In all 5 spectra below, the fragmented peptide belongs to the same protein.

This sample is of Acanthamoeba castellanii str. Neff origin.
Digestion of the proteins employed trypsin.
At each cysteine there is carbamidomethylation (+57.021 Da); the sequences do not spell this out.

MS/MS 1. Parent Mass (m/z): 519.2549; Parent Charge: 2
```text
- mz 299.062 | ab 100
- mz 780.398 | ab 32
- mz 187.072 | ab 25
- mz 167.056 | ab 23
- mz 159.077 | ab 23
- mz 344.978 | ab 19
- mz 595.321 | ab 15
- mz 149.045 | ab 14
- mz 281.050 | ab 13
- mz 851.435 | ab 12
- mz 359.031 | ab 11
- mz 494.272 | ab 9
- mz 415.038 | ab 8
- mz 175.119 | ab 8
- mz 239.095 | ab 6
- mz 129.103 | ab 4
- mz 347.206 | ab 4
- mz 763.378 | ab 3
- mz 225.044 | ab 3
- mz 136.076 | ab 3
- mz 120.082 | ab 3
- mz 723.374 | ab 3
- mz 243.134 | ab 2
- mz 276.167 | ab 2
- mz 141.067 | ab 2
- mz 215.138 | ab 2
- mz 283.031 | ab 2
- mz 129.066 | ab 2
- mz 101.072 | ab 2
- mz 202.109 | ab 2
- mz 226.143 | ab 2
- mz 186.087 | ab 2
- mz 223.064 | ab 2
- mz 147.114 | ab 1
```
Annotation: 175.12 = y(1) +R, 276.17 = y(2) +T, 347.21 = y(3) +A, 494.27 = y(4) +F, 595.32 = y(5) +T, 723.37 = y(6) +Q, 780.40 = y(7) +G, 851.44 = y(8) +A, 187.07 = b(2) +DA, 763.38 = y(7)-NH3, 159.08 = a(2), 101.07 = immonium Q, 120.08 = immonium F
Plausible peptides: {"DAAGQTFATR": "99%"}

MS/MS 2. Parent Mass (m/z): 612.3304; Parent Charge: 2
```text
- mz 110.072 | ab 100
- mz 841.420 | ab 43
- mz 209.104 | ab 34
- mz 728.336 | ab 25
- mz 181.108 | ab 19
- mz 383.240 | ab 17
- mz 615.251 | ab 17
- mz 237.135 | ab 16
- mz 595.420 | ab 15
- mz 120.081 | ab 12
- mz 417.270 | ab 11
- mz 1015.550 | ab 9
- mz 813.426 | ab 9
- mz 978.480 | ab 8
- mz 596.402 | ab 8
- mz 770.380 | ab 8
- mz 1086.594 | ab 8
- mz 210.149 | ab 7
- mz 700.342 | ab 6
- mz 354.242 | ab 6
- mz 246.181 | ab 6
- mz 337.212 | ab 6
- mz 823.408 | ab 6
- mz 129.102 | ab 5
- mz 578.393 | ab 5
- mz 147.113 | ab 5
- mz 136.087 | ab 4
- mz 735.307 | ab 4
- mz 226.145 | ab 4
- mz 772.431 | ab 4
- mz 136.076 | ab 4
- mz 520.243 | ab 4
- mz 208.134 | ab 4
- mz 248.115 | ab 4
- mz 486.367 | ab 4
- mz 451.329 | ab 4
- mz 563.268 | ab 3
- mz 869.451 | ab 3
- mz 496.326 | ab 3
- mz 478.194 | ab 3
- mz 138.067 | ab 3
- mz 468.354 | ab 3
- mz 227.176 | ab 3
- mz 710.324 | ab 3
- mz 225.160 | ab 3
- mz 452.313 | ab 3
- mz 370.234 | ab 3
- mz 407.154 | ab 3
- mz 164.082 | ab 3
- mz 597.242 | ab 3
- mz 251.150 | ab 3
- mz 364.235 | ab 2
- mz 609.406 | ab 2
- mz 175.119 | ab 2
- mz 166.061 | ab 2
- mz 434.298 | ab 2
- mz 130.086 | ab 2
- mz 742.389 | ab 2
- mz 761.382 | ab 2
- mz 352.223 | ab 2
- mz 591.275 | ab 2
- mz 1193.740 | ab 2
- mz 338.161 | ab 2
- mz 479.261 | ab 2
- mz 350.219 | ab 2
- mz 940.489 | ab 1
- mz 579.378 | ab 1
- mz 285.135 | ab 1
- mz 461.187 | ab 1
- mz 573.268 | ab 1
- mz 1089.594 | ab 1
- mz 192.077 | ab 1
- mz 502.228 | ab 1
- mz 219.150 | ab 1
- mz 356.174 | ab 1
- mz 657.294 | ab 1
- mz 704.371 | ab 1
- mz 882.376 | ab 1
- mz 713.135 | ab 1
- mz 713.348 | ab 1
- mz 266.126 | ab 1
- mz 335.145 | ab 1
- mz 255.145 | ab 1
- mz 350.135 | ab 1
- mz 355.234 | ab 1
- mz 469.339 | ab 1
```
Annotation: 147.11 = y(1) +K, 246.18 = y(2) +V, 383.24 = y(3) +H, 496.33 = y(4) +I, 609.41 = y(5) +I, 1015.55 = y(9), 1086.59 = y(10) +A, 209.10 = b(2) +HA, 266.13 = b(3) +G, 615.25 = b(6) +SFD, 728.34 = b(7) +I, 841.42 = b(8) +I, 978.48 = b(9) +H, 129.10 = y(1)-H2O, 130.09 = y(1)-NH3, 248.12 = b(3)-H2O, 335.15 = b(4)-H2O, 597.24 = b(6)-H2O, 710.32 = b(7)-H2O, 823.41 = b(8)-H2O, 181.11 = a(2), 700.34 = a(7), 813.43 = a(8), 227.18 = internal II, 237.14 = internal HV, 251.15 = internal IH, 350.14 = internal SFD, 350.22 = internal IHV, 364.24 = internal IIH, 407.15 = internal GSFD, 479.26 = internal DIIH, 110.07 = immonium H, 120.08 = immonium F
Plausible peptides: {"HAGSFDIIHVK": "99%"}

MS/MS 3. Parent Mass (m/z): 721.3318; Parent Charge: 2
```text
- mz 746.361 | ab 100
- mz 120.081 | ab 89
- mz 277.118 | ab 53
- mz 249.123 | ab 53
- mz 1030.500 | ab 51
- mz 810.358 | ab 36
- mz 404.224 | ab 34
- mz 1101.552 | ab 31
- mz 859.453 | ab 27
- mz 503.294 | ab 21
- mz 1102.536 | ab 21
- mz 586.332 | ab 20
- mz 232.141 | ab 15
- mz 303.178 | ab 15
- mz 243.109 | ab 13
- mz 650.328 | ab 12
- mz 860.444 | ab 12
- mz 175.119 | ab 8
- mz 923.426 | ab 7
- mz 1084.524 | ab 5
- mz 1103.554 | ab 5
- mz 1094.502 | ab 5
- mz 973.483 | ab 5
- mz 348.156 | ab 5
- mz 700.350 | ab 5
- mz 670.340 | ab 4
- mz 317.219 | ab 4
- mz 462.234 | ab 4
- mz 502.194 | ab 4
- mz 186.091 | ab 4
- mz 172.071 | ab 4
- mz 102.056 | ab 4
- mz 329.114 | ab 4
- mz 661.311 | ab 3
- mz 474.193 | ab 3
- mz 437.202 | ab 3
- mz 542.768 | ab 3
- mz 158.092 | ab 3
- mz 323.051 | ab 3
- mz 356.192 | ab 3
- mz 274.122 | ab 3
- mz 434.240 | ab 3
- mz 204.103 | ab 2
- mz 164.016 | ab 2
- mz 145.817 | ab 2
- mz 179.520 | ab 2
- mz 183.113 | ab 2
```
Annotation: 175.12 = y(1) +R, 232.14 = y(2) +G, 303.18 = y(3) +A, 404.22 = y(4) +T, 503.29 = y(5) +V, 650.33 = y(6) +M[+15.9949], 810.36 = y(7) +C, 1094.50 = y(10) +GNL, 277.12 = b(2) +FE, 348.16 = b(3) +A, 158.09 = y(1)-NH3, 586.33 = y(6)-CH4SO, 746.36 = y(7)-CH4SO, 973.48 = y(9)-CH4SO, 1101.55 = y(11)-CH4SO, 502.19 = b(5)-NH3, 249.12 = a(2), 172.07 = internal GN, 243.11 = internal AGN, 274.12 = internal LC, 356.19 = internal AGNL, 102.06 = immonium E, 120.08 = immonium F
Plausible peptides: {"FEAGNLCM[+15.9949]VTAGR": "99%"}

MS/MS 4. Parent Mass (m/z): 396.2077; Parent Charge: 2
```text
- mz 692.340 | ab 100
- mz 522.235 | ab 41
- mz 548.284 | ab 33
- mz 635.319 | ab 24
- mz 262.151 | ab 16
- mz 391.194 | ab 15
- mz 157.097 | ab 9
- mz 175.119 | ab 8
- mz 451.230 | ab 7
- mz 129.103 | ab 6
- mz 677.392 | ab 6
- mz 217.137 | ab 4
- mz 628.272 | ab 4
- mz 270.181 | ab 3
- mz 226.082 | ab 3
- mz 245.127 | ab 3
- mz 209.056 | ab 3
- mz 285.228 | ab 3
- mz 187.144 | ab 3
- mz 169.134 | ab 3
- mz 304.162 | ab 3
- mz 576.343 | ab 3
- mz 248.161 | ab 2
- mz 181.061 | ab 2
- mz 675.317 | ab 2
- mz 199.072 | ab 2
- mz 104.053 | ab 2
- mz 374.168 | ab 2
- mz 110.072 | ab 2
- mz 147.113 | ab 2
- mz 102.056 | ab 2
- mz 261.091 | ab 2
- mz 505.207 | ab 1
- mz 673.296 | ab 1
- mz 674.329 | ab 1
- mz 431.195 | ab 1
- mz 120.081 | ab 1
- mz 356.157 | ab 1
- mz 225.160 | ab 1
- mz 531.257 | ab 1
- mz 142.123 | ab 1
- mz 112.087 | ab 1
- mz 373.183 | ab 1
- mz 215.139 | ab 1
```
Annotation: 175.12 = y(1) +R, 262.15 = y(2) +S, 391.19 = y(3) +E, 522.24 = y(4) +M, 635.32 = y(5) +L, 692.34 = y(6) +G, 157.10 = b(2) +VG, 270.18 = b(3) +L, 245.13 = y(2)-NH3, 373.18 = y(3)-H2O, 374.17 = y(3)-NH3, 505.21 = y(4)-NH3, 674.33 = y(6)-H2O, 675.32 = y(6)-NH3, 129.10 = a(2), 261.09 = internal ME, 431.20 = internal GLME, 102.06 = immonium E, 104.05 = immonium M, 112.09 = immonium R-NH3
Plausible peptides: {"VGLMESR": "99%"}

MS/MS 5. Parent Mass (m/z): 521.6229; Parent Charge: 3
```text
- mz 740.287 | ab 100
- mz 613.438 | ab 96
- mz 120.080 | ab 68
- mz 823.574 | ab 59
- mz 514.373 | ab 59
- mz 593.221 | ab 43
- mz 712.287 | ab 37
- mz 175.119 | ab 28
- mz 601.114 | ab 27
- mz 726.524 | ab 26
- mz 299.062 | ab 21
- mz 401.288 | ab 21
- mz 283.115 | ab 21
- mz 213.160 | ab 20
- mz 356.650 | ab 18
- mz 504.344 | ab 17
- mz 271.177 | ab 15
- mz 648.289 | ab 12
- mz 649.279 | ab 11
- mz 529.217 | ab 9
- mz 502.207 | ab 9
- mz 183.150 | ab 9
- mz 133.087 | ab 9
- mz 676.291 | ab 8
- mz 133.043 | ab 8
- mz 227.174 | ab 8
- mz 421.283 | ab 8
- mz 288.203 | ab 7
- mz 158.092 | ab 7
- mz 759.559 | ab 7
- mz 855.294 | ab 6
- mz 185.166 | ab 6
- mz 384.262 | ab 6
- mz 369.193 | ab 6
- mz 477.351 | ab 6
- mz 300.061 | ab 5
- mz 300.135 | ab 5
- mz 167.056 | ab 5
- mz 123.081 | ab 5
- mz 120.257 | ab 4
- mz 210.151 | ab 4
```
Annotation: 175.12 = y(1) +R, 288.20 = y(2) +L, 401.29 = y(3) +L, 514.37 = y(4) +I, 613.44 = y(5) +V, 726.52 = y(6) +L, 823.57 = y(7) +P, 593.22 = b(4), 740.29 = b(5) +F, 158.09 = y(1)-NH3, 271.18 = y(2)-NH3, 384.26 = y(3)-NH3, 529.22 = b(4)-CH4SO, 676.29 = b(5)-CH4SO, 712.29 = a(5), 185.17 = internal LV-CO, 213.16 = internal LV, 227.17 = internal IL, 120.08 = immonium F, 133.04 = immonium C(cam)
Plausible peptides: {"M[+15.9949]RECFPLVILLR": "99%"}

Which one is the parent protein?
40S ribosomal protein S4 (ACA1_097000, L8GJ32).

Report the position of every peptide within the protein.
MRECFPLVILLR (16-27), FEAGNLCMVTAGR (153-165), VGLMESR (170-176), HAGSFDIIHVK (179-189), DAAGQTFATR (190-199).

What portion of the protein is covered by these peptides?
Covered residues: 53/242 (22%).